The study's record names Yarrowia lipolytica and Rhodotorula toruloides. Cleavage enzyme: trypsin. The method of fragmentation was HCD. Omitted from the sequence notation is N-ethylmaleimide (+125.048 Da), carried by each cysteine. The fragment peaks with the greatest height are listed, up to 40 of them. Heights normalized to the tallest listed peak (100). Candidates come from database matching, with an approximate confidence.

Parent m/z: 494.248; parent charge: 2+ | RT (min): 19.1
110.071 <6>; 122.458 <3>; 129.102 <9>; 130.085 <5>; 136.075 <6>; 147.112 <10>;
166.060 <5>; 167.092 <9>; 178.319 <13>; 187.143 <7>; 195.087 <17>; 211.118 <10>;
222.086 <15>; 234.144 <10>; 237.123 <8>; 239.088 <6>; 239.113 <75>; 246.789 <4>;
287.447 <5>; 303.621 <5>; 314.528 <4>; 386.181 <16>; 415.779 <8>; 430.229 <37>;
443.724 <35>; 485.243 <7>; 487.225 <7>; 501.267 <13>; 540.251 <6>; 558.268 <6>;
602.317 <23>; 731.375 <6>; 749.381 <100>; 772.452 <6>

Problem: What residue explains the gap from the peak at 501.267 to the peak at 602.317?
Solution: The residue matching the gap of 101.050 is threonine (T), residue mass 101.048.

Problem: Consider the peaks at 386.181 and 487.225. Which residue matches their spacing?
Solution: For a gap of 101.044, the match is threonine (T), with residue mass 101.048.

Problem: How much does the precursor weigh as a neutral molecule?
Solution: Multiplying (m/z − 1.00728) by 2 gives a neutral mass of 986.481 Da.

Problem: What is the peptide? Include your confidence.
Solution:
  THFTAPGEK [0.99]

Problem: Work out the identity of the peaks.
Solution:
  110.071 immonium H
  129.102 y1-H2O
  130.085 y1-NH3
  147.112 y1
  211.118 a2
  239.113 b2
  386.181 b3
  430.229 y4
  443.724 y8++
  485.243 p-H2O++
  487.225 b4
  501.267 y5
  540.251 b5-H2O
  558.268 b5
  602.317 y6
  731.375 y7-H2O
  749.381 y7

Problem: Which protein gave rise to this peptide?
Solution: DUF2423 domain-containing protein (Rt10032_c09g3776, A0A511KHB0, Rhodotorula toruloides), residues 138 to 146; number of other genes with the same peptide: 3.

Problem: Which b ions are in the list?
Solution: b2, b3, b4 and b5.

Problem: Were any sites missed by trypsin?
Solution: Missed sites: 0.

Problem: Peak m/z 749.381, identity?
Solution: The ion at m/z 749.381 is y7, corresponding to the last 7 residues (FTAPGEK), charge 1+.